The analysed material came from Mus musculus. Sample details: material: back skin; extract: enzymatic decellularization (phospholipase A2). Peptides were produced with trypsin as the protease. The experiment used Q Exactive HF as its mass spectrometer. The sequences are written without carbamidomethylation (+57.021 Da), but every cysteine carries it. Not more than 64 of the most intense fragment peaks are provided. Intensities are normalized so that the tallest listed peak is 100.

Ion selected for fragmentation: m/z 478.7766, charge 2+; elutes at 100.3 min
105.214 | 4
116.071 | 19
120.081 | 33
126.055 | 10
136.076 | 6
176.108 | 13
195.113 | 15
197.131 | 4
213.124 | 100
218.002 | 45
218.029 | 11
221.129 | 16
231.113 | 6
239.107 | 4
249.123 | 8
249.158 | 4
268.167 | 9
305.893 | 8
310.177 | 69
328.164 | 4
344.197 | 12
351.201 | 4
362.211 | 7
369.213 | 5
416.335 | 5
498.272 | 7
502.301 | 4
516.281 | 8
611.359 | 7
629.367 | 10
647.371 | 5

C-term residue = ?
P = proline.

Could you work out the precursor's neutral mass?
955.539 Da, where the mass equals 2 times (m/z − 1.00728).

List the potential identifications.
FTIATLPPP
Confidence: 99%

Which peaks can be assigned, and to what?
116.071: y1
120.081: imm(F)
195.113: y2-H2O
213.124: y2
221.129: a2
231.113: b2-H2O
249.123: b2
310.177: y3
344.197: b3-H2O
362.211: b3
516.281: b5-H2O
629.367: b6-H2O
647.371: b6

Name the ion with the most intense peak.
m/z 213.124, ion y2, the last 2 residues (PP), charge 1+.

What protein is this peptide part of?
Proteasome subunit beta type-6 (Psmb6, Q60692), residues 230 to 238.